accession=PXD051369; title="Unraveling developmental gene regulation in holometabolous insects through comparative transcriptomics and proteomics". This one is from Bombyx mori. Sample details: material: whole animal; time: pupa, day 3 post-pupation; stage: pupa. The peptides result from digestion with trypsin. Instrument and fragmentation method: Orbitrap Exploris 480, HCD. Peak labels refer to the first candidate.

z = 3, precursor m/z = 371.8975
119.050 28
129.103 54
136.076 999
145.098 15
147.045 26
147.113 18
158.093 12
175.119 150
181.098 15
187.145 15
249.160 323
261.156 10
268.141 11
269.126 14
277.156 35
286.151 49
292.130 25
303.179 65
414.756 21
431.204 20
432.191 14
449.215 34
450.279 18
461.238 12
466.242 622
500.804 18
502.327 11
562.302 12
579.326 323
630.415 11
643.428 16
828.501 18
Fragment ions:
ion	m/z
y1	175.119
y5	643.428
y7	828.501
y7++	414.756
y8++	450.279
y9++	500.804
y1-NH3	158.093
a2	187.145
Best match: LTAGQNKIIR [very likely, 90%]
Formula: C48H88N16O14
Precursor error: +3.7 ppm
Cleavages seen: 5 of 9
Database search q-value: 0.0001
Precursor neutral mass: 1112.671 Da